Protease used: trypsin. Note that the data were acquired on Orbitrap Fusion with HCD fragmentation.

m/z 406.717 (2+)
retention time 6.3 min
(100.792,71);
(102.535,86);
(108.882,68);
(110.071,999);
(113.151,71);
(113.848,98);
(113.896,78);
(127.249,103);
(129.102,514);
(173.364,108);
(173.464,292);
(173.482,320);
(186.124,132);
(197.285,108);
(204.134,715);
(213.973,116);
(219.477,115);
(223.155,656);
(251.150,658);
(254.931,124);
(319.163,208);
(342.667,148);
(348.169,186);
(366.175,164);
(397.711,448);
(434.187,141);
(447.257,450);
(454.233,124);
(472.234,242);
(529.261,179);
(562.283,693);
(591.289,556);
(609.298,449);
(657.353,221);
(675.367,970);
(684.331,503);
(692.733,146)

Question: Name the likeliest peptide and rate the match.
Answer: HLDKDGK (confident, 99%)

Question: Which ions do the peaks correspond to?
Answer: 110.07 [imm. H]; 129.10 [y1-H2O]; 186.12 [y2-H2O]; 204.13 [y2]; 223.16 [a2]; 251.15 [b2]; 319.16 [y3]; 348.17 [b3-H2O]; 366.18 [b3]; 397.71 [precursor-H2O++]; 447.26 [y4]; 562.28 [y5]; 591.29 [b5-H2O]; 609.30 [b5]; 657.35 [y6-H2O]; 675.37 [y6]

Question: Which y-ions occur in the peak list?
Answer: y2, y3, y4, y5 and y6.

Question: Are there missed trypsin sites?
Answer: 1, C-terminal to K4.

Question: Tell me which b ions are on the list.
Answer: b2, b3 and b5.

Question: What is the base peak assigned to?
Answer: m/z 110.071 represents imm. H, namely the immonium ion of histidine.